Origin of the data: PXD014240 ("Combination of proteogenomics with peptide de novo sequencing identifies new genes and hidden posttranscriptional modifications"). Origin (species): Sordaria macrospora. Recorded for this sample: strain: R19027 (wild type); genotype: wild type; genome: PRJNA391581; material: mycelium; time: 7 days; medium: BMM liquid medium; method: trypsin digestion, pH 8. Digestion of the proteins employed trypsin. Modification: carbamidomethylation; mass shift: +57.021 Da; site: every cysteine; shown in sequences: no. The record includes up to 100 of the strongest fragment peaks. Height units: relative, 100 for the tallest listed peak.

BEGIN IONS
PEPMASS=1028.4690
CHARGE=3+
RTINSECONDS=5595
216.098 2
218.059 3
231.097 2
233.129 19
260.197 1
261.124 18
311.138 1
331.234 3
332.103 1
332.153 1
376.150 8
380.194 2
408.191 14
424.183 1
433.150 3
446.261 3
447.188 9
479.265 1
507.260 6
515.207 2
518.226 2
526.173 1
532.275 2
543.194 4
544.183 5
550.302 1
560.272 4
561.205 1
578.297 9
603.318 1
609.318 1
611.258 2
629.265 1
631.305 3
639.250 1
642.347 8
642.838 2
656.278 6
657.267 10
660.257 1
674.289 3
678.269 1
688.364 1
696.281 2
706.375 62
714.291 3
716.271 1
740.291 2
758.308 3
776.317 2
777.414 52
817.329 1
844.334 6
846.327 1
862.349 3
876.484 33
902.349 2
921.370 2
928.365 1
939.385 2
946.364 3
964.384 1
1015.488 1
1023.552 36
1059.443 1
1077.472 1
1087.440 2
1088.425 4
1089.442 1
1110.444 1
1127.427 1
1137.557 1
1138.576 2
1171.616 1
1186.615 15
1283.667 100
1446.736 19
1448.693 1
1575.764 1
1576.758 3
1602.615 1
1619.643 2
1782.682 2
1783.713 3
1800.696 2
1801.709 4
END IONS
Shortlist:
  GCNTGALGMGWGSGTTEYPYFVAPYDALK (99%)
Modified residues: only the fixed ones
Elemental formula: C139H199N33O43S2
Monoisotopic mass: 3082.3841 Da
Mass error: +0.3 ppm
Intensity explained: 85%
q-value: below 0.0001
Species: Sordaria macrospora
Assigned peaks:
1283.667  y11
706.375  y6
777.414  y7
1023.552  y9
876.484  y8
233.129  internal-YP-CO
1446.736  y12
261.124  internal-YP
1186.615  y10
408.191  internal-PYF
657.267  b7-NH3
578.297  internal-PYFVA
447.188  internal-APYD
376.150  internal-PYD
507.260  internal-PYFV
844.334  b9-H2O
656.278  b7-H2O
544.183  b6-NH3
543.194  b6-H2O
1088.425  b11-NH3
560.272  internal-PYDAL
674.289  b7
1783.713  b18-NH3
331.234  y3
433.150  b4
714.291  b8-NH3
446.261  y4
218.059  b2
862.349  b9
902.349  b10-NH3
231.097  internal-TE
1087.440  b11-H2O
216.098  internal-NT
1619.643  b17-H2O
1575.764  y13
688.364  y6-H2O
311.138  internal-YF
260.197  y2
609.318  y5
332.103  b3
561.205  b6